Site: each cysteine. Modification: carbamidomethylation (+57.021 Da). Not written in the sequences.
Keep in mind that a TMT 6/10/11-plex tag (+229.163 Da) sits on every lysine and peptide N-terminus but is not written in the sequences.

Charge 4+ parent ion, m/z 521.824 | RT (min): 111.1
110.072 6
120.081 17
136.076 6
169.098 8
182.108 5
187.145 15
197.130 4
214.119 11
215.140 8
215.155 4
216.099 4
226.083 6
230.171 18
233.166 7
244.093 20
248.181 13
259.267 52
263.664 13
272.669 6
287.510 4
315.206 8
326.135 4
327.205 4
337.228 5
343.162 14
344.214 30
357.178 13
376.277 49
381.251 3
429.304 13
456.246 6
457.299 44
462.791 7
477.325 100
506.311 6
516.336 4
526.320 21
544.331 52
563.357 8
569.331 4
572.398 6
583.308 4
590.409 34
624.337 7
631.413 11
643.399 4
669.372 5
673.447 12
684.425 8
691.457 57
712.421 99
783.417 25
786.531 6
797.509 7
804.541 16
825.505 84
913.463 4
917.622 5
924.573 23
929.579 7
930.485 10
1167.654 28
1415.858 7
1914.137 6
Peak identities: 169.10 int(PA) | 187.15 int(IT-28) | 197.13 int(IT-18) | 214.12 int(VN) | 215.14 int(IT) | 216.10 int(NE-28) | 226.08 int(NE-18) | 230.17 cleaved tag | 244.09 int(NE) | 327.21 int(IVN) | 337.23 y4-18(2+) | 343.16 int(VNE) | 344.21 b1 | 357.18 int(NEL) | 376.28 y1 | 381.25 int(PAIV) | 429.30 a2 | 456.25 int(IVNE) | 457.30 b2 | 477.33 y2 | 516.34 a3 | 526.32 b3-18 | 544.33 b3 | 572.40 y3-18 | 590.41 y3 | 624.34 int(PAIVNE) | 673.45 y4-18 | 684.43 a5 | 691.46 y4 | 712.42 b5 | 786.53 y5-18 | 797.51 a6 | 804.54 y5 | 825.51 b6 | 917.62 y6 | 924.57 b7 | 1167.65 b9
What it could be:
1. NISPAIVNELITLTK [near certain]
PTMs: only the fixed ones | Molecular formula: C89[13C]8H168N20[15N]2O27 | Calculated mass: 2083.2658 Da | Backbone bonds with an ion: 12 of 14 | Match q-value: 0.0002 | Source protein: Arginine transport system permease protein ArtQ (artQ, P54536) | Residues whose order the peaks leave open: P4-A5, N8-E9

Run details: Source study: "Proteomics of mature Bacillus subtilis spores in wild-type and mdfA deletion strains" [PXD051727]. Species: Bacillus subtilis PY79. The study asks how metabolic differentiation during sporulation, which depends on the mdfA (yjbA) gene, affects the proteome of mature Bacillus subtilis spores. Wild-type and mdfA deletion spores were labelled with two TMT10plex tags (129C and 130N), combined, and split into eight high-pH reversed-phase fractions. Sample conditions: strain: PY79; material: mature spores; extract: high pH reversed-phase peptide fraction; fraction: 7. The proteins had been digested by trypsin. Source instrument: Orbitrap Fusion.